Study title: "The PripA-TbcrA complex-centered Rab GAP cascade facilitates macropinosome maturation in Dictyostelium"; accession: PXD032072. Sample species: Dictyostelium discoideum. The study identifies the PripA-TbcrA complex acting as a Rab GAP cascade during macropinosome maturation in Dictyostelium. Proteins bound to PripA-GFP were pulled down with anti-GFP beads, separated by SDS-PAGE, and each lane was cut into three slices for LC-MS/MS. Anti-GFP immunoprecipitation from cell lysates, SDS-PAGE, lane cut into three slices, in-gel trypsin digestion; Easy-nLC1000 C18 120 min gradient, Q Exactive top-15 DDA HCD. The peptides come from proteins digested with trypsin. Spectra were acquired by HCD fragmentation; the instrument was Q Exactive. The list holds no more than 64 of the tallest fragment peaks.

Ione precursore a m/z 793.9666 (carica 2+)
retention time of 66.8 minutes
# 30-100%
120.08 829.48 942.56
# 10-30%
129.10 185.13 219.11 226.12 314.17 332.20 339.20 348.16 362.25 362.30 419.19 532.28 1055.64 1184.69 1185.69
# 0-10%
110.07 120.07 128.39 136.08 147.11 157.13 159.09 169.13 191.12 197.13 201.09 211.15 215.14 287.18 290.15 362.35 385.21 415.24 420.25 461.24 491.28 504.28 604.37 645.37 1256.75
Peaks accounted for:
* 147.11 = y1
* 420.25 = y4
* 491.28 = y5
* 604.37 = y6
* 829.48 = y8
* 415.24 = y8(2+)
* 942.56 = y9
* 1055.64 = y10
* 1184.69 = y11
* 185.13 = b2
* 332.20 = b3
* 532.28 = b5
* 645.37 = b6
* 129.10 = y1-18
* 157.13 = a2
* 504.28 = a5
* 191.12 = int(AF-28)
* 201.09 = int(AE)
* 211.15 = int(LP)
* 219.11 = int(AF)
* 226.12 = int(PQ)
* 290.15 = int(AFA)
* 314.17 = int(AEI)
* 339.20 = int(LPQ)
* 348.16 = int(FAE)
* 419.19 = int(AFAE)
* 461.24 = int(FAEI)
* 120.08 = F immonium
* 1185.69 = y11+i
Assignment: IAFAEILPQLATTAK
Certainty: confident, 99%
Runners-up: none in contention
Modified residues: none | Molecular formula: C74H123N17O21 | Monoisotopic mass: 1585.9079 Da | Cleavages seen: 10 of 14 | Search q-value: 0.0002 | Protein: Probable serine/threonine-protein kinase vps15 (vps15, Q54S77) | Residues: 627-641 | Taxon: Dictyostelium discoideum | Residues whose order the peaks leave open: I1-A2, P8-Q9, T12-A14